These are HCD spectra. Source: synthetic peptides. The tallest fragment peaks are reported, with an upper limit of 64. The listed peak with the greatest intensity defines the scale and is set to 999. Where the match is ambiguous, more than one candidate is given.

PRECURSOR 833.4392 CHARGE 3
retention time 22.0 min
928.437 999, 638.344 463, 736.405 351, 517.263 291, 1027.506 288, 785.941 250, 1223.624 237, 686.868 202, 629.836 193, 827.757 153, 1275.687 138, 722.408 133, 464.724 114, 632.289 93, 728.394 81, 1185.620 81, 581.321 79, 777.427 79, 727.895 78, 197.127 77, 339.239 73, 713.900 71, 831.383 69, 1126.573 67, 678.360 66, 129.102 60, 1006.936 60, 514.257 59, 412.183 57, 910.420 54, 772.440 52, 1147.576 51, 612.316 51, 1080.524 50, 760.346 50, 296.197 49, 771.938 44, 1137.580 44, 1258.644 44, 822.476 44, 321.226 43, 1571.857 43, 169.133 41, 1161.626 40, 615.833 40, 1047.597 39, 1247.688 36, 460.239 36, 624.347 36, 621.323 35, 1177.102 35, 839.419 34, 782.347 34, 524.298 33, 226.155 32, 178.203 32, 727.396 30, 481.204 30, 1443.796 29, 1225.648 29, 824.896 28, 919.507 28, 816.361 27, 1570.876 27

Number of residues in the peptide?
23 residues in total.

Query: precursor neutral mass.
First m/z − 1.00728, then × 3: 2497.296 Da.

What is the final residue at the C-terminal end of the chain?
Lysine (K).

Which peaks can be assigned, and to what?
460.239 is y4 | 517.263 is y5 | 632.289 is y6 | 760.346 is y7 | 831.383 is y8 | 928.437 is y9 | 464.724 is y9^2+ | 1027.506 is y10 | 514.257 is y10^2+ | 1126.573 is y11 | 1223.624 is y12 | 612.316 is y12^2+ | 1080.524 is y20^2+ | 1185.620 is y22^2+ | 226.155 is b2 | 339.239 is b3 | 822.476 is b7 | 1047.597 is b9 | 524.298 is b9^2+ | 1161.626 is b10 | 581.321 is b10^2+ | 1275.687 is b11 | 638.344 is b11^2+ | 686.868 is b12^2+ | 736.405 is b13^2+ | 1570.876 is b14 | 785.941 is b14^2+ | 129.102 is y1-18 | 910.420 is y9-18 | 1177.102 is y22-17^2+ | 321.226 is b3-18 | 1258.644 is b11-17 | 629.836 is b11-17^2+ | 678.360 is b12-17^2+ | 727.396 is b13-18^2+ | 727.895 is b13-17^2+ | 777.427 is b14-17^2+ | 1247.688 is a11 | 827.757 is precursor-17^3+ | 169.133 is int PV-28 | 197.127 is int PV | 296.197 is int PVV | 412.183 is int PAQD | 728.394 is b13-17^2+ isotope

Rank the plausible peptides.
KPLPRTEPQNNPVVPAQDGPSEK (confidence 99%)

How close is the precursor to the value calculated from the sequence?
We calculate m/z 833.4381, so the error is +1.3 ppm.

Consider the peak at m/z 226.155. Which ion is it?
Ion: b2. m/z: 226.155. Corresponds to the first 2 residues (KP), charge 1+.